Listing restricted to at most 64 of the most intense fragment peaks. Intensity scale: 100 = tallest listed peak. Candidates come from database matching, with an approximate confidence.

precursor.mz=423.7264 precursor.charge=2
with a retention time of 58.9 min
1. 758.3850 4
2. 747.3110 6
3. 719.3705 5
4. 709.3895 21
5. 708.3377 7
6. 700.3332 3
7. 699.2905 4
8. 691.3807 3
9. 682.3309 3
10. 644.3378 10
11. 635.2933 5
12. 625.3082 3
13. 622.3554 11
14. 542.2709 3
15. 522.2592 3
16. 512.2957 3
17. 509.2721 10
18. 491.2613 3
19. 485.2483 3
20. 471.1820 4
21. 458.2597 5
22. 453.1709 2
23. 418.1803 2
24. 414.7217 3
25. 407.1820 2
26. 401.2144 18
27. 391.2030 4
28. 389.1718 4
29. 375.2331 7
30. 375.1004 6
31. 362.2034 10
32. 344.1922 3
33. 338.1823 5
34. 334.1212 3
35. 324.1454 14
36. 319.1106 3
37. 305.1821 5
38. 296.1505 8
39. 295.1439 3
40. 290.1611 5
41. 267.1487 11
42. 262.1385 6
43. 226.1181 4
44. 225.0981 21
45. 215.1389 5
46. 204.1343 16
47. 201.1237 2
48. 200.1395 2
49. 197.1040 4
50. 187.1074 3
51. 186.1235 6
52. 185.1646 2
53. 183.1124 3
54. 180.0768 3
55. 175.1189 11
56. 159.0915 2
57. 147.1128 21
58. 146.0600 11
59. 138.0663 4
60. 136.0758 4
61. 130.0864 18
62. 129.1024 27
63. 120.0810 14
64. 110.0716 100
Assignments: imm H (110.0716), imm F (120.0810), y1-H2O (129.1024), y1-NH3 (130.0864), y1 (147.1128), int. SL-H2O (183.1124), y2-H2O (186.1235), y2-NH3 (187.1074), a2 (197.1040), int. SL (201.1237), y2 (204.1343), b2 (225.0981), y3 (305.1821), b3 (338.1823), y4-H2O (344.1922), y4 (362.2034), precursor-H2O^2+ (414.7217), b4 (485.2483), y5-H2O (491.2613), y5 (509.2721), b5 (542.2709), y6 (622.3554), b6-H2O (625.3082), b7-H2O (682.3309), y7-H2O (691.3807), y7 (709.3895)
Peptide: HSLFGTGK
Reliability: 0.99
PTMs: none; Intensity explained: 61%; Backbone bonds with an ion: 7 of 7; From protein: Bifunctional 3'-5' exonuclease/ATP-dependent helicase WRN (WRN, Q14191); Position in protein: 1001-1008; Order taken from the database: none

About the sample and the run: In terms of species, the sample is from Homo sapiens. Experimental condition: strain: HEK293T; material: cells; method: Q Exactive, data-dependent MS/MS. The peptides result from digestion with trypsin. Which fragmentation method? HCD.